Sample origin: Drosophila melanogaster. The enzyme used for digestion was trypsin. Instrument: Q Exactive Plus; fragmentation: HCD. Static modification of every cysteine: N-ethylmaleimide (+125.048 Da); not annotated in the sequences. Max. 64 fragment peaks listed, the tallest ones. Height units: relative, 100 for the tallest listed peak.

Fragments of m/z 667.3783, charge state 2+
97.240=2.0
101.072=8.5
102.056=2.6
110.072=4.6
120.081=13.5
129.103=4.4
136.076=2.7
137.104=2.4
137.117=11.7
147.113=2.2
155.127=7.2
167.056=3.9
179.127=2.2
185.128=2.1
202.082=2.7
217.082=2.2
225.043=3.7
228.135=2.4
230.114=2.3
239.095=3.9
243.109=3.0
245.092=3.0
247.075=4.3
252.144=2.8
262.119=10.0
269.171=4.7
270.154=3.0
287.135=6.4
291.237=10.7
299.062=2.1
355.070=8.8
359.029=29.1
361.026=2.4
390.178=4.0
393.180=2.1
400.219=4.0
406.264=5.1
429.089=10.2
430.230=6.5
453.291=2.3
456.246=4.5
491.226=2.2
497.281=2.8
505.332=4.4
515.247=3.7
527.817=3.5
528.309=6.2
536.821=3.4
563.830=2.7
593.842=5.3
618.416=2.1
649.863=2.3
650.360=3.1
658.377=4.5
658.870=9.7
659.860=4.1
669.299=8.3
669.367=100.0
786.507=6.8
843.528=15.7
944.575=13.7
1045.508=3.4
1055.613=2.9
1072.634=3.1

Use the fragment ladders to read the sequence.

Since the precursor at m/z 667.3783 has charge 2+, its neutral mass is 1332.742 Da.

y series read C-terminus first; origin at water plus a proton (19.018):
y1 155.127: +136.109 = K(+8.01)
y2 291.237: +136.110 = K(+8.01)
y3 406.264: +115.027 = D
y4 505.332: +99.068 = V
y5 618.416: +113.084 = L/I
y7 786.507: +168.091 = possibly A + P
y8 843.528: +57.021 = G
y9 944.575: +101.047 = T
y10 1072.634: +128.059 = Q
Remaining mass between the last y ion and MH+: 261.12 = possibly F + N

Take a proton (1.007) as the start and read the b series from the N-terminus:
b2 262.119: +261.112 = possibly F + N
b3 390.178: +128.059 = Q
b4 491.226: +101.048 = T

Result: [261.112]QTG[168.091]LVDK[Label:13C(6)15N(2)]K[Label:13C(6)15N(2)], incomplete where a mass is shown. Any L could be I.

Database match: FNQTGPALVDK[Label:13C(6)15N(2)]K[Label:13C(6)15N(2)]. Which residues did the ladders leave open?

261.112 = FN (calculated 261.111)
168.091 = PA (calculated 168.090)
Whole peptide: calculated 1332.737 Da, measured 1332.742.

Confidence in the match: 99%
Ion assignments:
101.072: Imm-Q
120.081: Imm-F
137.117: y1-H2O
155.127: y1
245.092: b2-NH3
262.119: b2
287.135: int(QTG)
291.237: y2
390.178: b3
406.264: y3
491.226: b4
505.332: y4
527.817: y10-H2O++
528.309: y10-NH3++
536.821: y10++
593.842: y11++
618.416: y5
658.377: precursor-H2O++
786.507: y7
843.528: y8
944.575: y9
1055.613: y10-NH3
1072.634: y10